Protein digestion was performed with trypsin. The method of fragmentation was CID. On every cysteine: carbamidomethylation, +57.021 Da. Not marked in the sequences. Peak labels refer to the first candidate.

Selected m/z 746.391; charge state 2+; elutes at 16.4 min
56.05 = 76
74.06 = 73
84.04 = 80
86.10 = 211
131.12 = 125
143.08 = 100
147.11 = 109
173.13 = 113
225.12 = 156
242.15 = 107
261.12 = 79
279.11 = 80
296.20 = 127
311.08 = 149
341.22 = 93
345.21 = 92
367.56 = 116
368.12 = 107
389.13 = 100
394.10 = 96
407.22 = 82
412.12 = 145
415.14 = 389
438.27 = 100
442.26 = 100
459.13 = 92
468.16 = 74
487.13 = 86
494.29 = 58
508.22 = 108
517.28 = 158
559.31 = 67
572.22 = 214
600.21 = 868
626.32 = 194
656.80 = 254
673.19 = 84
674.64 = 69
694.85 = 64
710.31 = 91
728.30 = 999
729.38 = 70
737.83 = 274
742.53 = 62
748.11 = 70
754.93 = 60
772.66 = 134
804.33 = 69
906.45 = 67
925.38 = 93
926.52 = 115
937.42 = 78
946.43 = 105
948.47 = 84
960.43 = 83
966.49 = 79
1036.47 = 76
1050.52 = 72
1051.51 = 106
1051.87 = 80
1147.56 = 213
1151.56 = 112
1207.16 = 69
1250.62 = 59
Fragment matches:
ion	m/z
y1	147.11
y3	345.21
y9	937.42
y10	1050.52
y11	1151.56
y12	1250.62
b2	242.15
b3	341.22
b4	442.26
b9	948.47
b11	1147.56
b2-17	225.12
T immonium	74.06
Q-17 immonium	84.04
L/I immonium	86.10
Best hit: IQVTIQAGDQAPTK + a sodium ion in place of a proton (+21.982 Da) (site open)
Match probability: 0.90
Neutral mass: 1490.767 Da